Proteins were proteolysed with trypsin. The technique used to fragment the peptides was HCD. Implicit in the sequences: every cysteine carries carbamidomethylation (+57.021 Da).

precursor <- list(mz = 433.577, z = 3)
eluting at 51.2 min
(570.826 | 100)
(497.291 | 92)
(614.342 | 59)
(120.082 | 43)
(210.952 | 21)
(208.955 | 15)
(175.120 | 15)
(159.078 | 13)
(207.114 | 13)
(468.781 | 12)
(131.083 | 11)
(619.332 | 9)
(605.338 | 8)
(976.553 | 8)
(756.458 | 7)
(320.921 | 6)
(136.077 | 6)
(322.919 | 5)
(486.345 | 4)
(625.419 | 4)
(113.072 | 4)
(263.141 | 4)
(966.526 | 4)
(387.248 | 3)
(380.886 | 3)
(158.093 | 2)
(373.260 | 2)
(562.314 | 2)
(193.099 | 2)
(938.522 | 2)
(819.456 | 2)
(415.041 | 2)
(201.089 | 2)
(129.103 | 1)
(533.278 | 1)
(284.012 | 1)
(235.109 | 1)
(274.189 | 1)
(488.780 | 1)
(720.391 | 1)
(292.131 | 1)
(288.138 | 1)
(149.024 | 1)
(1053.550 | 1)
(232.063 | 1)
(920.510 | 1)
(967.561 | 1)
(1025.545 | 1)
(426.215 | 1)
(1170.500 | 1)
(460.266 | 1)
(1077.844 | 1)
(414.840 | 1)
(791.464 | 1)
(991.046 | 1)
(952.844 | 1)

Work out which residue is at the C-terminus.
Arginine (R).

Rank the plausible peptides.
ASFGYMRLVVR
Match probability: 99%

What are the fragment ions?
570.83 [y9++], 497.29 [y8++], 614.34 [y10++], 120.08 [Imm-F], 175.12 [y1], 159.08 [b2], 207.11 [int SF-CO], 468.78 [y7++], 131.08 [a2], 605.34 [y10-H2O++], 976.55 [y8-NH3], 756.46 [y6-NH3], 136.08 [Imm-Y], 486.35 [y4], 625.42 [y5-NH3], 387.25 [y6++], 380.89 [y9+++], 158.09 [y1-NH3], 373.26 [y3], 562.31 [y9-NH3++], 235.11 [int SF], 274.19 [y2], 488.78 [y8-NH3++], 292.13 [int SFG], 288.14 [b3-H2O], 460.27 [y7-NH3++]